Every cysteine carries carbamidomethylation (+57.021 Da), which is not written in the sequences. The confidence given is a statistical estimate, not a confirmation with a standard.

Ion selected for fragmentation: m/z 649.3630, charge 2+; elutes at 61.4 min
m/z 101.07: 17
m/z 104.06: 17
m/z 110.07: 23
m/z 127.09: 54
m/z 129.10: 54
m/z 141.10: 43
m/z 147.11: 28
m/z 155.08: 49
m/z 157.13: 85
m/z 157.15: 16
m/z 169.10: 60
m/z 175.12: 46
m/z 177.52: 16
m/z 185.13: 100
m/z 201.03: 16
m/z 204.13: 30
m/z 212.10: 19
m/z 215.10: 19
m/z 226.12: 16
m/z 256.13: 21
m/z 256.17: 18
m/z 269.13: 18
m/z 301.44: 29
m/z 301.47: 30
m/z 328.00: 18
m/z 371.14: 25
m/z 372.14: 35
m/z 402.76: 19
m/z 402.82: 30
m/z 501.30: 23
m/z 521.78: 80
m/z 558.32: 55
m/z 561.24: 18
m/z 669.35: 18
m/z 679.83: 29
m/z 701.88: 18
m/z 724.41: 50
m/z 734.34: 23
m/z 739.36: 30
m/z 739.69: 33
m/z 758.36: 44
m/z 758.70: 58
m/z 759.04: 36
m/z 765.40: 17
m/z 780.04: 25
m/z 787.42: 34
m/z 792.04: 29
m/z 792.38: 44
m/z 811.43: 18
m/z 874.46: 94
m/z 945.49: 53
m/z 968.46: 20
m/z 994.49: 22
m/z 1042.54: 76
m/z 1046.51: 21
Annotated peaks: 147.11 is y1; 204.13 is y2; 501.30 is y5; 558.32 is y6; 787.42 is y8; 874.46 is y9; 945.49 is y10; 1042.54 is y11; 521.78 is y11^2; 185.13 is b2; 256.17 is b3; 129.10 is y1-H2O; 669.35 is y7-NH3; 157.13 is a2; 256.13 is int PAS; 101.07 is imm Q
Possible identities:
  ALAPASTQGPSLGK (probable)
PTMs: none
Elemental formula: C56H96N16O19
Calculated mass: 1296.7038 Da
Mass error: +5.9 ppm
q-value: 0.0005
Neutral mass: 1296.711 Da
Stretches of unproven order: A1-L2, T7-Q8, P10-L12

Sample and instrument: Material from Sus scrofa domesticus was analysed. Protein cleavage by trypsin. MS instrument: Q Exactive HF | fragmentation: HCD.